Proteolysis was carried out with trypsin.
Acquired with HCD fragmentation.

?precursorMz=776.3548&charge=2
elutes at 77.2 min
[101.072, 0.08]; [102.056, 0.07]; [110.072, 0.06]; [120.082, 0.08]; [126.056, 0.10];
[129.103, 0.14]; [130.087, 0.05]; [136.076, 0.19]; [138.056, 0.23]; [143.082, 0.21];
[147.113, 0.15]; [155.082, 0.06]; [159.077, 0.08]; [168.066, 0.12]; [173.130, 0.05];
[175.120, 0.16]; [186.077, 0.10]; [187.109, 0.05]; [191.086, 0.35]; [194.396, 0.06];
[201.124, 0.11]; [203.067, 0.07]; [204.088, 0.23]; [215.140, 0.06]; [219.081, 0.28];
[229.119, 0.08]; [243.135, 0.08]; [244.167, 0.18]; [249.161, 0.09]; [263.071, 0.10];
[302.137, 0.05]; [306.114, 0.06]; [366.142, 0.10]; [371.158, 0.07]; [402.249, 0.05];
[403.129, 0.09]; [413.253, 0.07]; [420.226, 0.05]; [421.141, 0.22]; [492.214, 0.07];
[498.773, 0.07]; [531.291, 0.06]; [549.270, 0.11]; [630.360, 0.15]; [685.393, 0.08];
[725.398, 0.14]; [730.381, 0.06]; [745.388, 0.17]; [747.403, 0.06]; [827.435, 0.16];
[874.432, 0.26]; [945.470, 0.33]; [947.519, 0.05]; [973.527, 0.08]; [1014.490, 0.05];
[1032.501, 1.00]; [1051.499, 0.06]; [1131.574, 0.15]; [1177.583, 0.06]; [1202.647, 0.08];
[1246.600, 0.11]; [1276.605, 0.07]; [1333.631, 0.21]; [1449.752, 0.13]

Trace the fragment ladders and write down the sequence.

The precursor at m/z 776.3548 with charge 2+ has a neutral mass of 1550.695 Da.

y series | from C-terminus | start H2O + H+ (19.018):
y1 175.120: +156.102 = R
y3 402.249: +227.129 = perhaps A + R, or L/I + N, or Q + V (order unknown)
y4 531.291: +129.042 = maybe E
y5 630.360: +99.069 = V
y6 745.388: +115.028 = D
y7 874.432: +129.044 = E
y8 945.470: +71.038 = A
y9 1032.501: +87.031 = S
y10 1131.574: +99.073 = V
y11 1246.600: +115.026 = D
y12 1333.631: +87.031 = S
Step from the last y ion to MH+: 218.07 = perhaps A + M(+15.99), or M + S (order unknown)

b fragments, read from the N-terminus, starting with one proton (1.007):
b2 219.081: +218.074 = perhaps A + M(+15.99), or M + S (order unknown)
b3 306.114: +87.033 = S
b4 421.141: +115.027 = D

What the steps support is {218.074}SDVSAEDV{129.042}{227.129}R; they leave the rest open.

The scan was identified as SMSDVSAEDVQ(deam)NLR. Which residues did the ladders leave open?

The gap of 218.074 is SM, calculated 218.073.
The gap of 129.042 is Q(deam), calculated 129.043.
The gap of 227.129 is NL, calculated 227.127.
The peptide's calculated mass is 1550.688 Da.

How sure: 0.95
Assigned peaks:
imm. E 102.056
int. SA 159.077
y1+ 175.120
int. VS 187.109
a2+ 191.086
int. VQ(deam)-CO 201.124
int. SD 203.067
b2+ 219.081
int. VQ(deam) 229.119
int. SDV 302.137
b3+ 306.114
y3+ 402.249
b4-H2O+ 403.129
b4+ 421.141
y4+ 531.291
y5+ 630.360
y6+ 745.388
y7+ 874.432
y8+ 945.470
y9-H2O+ 1014.490
y9+ 1032.501
y10+ 1131.574
y11+ 1246.600
y12+ 1333.631